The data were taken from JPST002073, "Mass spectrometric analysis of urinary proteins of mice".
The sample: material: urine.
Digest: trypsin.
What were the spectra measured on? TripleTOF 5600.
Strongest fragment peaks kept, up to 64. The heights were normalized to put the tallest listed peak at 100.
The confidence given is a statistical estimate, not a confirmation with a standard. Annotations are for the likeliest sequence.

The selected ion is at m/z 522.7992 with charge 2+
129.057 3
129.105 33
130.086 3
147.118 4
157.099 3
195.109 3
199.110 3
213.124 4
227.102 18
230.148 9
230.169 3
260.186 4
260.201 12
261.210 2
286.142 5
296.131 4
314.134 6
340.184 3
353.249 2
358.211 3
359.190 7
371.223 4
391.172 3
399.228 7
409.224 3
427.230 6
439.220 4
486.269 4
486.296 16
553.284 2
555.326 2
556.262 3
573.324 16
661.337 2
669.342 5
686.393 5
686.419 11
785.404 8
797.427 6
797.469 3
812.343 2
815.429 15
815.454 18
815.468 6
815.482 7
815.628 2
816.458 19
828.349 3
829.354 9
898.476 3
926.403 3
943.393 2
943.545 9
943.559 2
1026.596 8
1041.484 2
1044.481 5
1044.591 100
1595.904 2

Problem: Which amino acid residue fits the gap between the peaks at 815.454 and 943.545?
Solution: Gap 128.091: lysine (K), residue mass 128.095.

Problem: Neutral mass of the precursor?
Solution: 1043.584 Da [(m/z − 1.00728) × 2].

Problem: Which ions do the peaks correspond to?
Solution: 260.201 [y2]; 486.296 [y4]; 573.324 [y5]; 686.419 [y6]; 815.454 [y7]; 943.545 [y8]; 230.148 [b2]; 359.190 [b3]; 785.404 [b7]; 898.476 [b8]; 130.086 [y1-NH3]; 371.223 [y3-H2O]; 797.427 [y7-H2O]; 399.228 [y7-H2O^2]; 213.124 [b2-NH3]; 1044.591 [precursor]; 314.134 [int SPE]; 340.184 [int PEL]

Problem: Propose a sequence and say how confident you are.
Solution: TKELSPELK (confidence 99%)

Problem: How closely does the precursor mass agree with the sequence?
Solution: The computed m/z is 522.8004; the error is therefore -2.3 ppm.

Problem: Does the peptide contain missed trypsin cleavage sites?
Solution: The missed-cleavage count is 1, with no cut after K2.

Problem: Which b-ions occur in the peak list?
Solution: b2, b3, b7 and b8.